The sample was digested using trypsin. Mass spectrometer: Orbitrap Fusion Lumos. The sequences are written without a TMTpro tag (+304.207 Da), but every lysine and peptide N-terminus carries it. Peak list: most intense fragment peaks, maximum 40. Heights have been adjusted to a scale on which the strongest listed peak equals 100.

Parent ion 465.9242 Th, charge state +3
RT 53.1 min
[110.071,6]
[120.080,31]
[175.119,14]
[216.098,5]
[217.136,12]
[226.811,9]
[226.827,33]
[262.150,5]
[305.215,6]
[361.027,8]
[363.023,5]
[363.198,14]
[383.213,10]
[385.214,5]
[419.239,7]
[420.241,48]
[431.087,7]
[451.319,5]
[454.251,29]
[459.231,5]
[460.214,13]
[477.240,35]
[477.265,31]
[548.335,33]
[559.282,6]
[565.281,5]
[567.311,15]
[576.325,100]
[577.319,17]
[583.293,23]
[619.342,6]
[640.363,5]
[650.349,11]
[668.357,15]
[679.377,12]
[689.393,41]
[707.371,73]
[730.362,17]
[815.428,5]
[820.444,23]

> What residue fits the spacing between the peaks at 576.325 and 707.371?
The separation is 131.046, consistent with methionine (M) at residue mass 131.040.

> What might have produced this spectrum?
1. N(+0.98)GVMIVNTSR	very strong, 99%

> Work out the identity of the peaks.
175.119  y1
262.150  y2
363.198  y3
477.240  y4
689.393  y6
420.241  b1
477.265  b2
576.325  b3
707.371  b4
459.231  y4-H2O
460.214  y4-NH3
559.282  y5-NH3
548.335  a3
679.377  a4
216.098  internal-NT
305.215  intact tag

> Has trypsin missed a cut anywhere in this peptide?
None were missed.